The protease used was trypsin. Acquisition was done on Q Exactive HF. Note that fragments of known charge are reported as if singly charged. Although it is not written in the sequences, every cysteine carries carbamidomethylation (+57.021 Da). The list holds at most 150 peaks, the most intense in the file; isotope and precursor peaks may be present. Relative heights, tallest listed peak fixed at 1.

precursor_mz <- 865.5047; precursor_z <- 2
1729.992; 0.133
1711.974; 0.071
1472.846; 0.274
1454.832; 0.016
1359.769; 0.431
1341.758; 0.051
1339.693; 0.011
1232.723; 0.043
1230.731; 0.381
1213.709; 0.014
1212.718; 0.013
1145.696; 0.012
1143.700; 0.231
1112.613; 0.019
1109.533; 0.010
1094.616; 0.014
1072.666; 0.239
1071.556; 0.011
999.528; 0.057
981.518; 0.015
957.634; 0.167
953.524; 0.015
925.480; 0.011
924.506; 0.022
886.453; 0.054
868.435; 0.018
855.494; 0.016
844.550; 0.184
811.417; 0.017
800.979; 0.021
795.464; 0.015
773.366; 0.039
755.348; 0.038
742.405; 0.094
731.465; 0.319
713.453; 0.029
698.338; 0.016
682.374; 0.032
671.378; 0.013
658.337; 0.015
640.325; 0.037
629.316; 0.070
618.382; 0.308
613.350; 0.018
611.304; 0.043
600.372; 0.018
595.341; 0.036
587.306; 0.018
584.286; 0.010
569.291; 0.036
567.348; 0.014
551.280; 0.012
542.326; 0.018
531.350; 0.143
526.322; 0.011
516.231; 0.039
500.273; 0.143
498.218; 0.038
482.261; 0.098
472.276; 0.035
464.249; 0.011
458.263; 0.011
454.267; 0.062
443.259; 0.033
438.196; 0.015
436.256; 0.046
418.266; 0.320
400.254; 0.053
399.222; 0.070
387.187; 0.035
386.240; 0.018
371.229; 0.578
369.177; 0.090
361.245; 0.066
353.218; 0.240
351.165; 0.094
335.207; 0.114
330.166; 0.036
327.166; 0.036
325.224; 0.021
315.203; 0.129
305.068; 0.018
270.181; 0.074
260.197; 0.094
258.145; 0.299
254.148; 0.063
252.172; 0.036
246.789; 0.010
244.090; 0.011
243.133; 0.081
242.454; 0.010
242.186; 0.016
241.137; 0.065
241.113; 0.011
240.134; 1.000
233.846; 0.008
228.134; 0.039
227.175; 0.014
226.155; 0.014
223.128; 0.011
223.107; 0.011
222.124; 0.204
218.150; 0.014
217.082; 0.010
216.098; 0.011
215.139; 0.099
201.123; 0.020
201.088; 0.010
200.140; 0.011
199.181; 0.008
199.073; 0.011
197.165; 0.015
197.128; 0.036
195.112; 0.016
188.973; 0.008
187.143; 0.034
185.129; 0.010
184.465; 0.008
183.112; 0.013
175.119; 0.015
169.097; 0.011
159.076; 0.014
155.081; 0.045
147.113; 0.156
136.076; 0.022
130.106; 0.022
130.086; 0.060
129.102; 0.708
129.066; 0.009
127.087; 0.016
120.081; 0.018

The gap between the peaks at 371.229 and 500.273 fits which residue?
Measured gap 129.044 versus residue mass 129.043: a match to glutamate (E).

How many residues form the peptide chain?
A total of 16 residues.

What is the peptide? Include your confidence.
* EKIESADLILSIGTLK (prob. 99%)

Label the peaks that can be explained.
y1	147.113
y2	260.197
y3	361.245
y4	418.266
y5	531.350
y6	618.382
y7	731.465
y8	844.550
y9	957.634
y10	1072.666
y11	1143.700
y12	1230.731
y13	1359.769
y14	1472.846
y15^2	800.979
b2	258.145
b3	371.229
b4	500.273
b5	587.306
b6	658.337
b7	773.366
b8	886.453
b9	999.528
b10	1112.613
y1-H2O	129.102
y1-NH3	130.086
y2-H2O	242.186
y4-H2O	400.254
y6-H2O	600.372
y7-H2O	713.453
y12-H2O	1212.718
y12-NH3	1213.709
y13-H2O	1341.758
y13-H2O^2	671.378
b2-H2O	240.134
b3-H2O	353.218
b4-H2O	482.261
b5-H2O	569.291
b6-H2O	640.325
b8-H2O	868.435
b9-H2O	981.518
b10-H2O	1094.616
a4	472.276
parent	1729.992
internal SA	159.076
internal LS-H2O	183.112
internal TL-CO	187.143
internal TL-H2O	197.128
internal ES-H2O	199.073
internal LI-CO	199.181
internal LS	201.123
internal TL	215.139
internal ES	217.082
internal LI	227.175
internal IE	243.133
internal IES	330.166
internal SADL	387.187
internal KIES	458.263
y1-H2O isotope	130.106
b2-H2O isotope	241.137

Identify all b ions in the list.
b2, b3, b4, b5, b6, b7, b8, b9 and b10.

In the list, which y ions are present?
y1, y2, y3, y4, y5, y6, y7, y8, y9, y10, y11, y12, y13, y14 and y15.

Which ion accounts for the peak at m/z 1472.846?
Ion: y14. m/z: 1472.846. Corresponds to the last 14 residues (IESADLILSIGTLK), charge 1+.

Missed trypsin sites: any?
Cleavage was missed after K2, for a total of 1.